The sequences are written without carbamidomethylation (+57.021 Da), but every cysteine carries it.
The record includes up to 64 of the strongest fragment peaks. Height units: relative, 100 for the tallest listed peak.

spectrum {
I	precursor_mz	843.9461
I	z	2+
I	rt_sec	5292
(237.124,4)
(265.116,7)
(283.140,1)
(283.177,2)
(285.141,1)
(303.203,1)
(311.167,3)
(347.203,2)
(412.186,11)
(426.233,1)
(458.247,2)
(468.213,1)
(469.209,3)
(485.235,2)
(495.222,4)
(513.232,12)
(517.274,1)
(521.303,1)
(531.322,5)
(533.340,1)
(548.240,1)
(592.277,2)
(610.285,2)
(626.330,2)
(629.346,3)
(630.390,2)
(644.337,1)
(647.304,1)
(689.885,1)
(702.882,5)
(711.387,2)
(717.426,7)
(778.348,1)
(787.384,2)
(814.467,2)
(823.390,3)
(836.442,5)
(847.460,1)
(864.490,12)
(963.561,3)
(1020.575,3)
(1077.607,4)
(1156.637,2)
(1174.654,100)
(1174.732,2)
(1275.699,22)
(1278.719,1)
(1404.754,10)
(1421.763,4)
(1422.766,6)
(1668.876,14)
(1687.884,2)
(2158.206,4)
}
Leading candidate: TYFTPGGVFSVLATAR - 0.99
Elemental formula: C79H119N19O22
Calculated mass: 1685.8777 Da
Precursor mass error: -0.0 ppm
Share of listed intensity explained: 78%
Bond coverage: 11 of 15
Protein: Complement C4 (c4, A0A6P6LD37)
Position in protein: 364-379
Neutral mass: 1685.878 Da
Stretches of unproven order: T1-Y2, L12-A13, T14-R16
Annotation: 237.124: a2 | 265.116: b2 | 347.203: y3 | 412.186: b3 | 485.235: a4 | 495.222: b4-H2O | 513.232: b4 | 531.322: y5 | 592.277: b5-H2O | 610.285: b5 | 629.346: y13-H2O++ | 630.390: y6 | 702.882: y14-H2O++ | 717.426: y7 | 823.390: b8 | 847.460: y8-NH3 | 864.490: y8 | 963.561: y9 | 1020.575: y10 | 1077.607: y11 | 1156.637: y12-H2O | 1174.654: y12 | 1275.699: y13 | 1404.754: y14-H2O | 1422.766: y14

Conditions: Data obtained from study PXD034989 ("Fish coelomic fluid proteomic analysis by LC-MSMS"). Enzyme: trypsin. MS instrument: timsTOF Pro.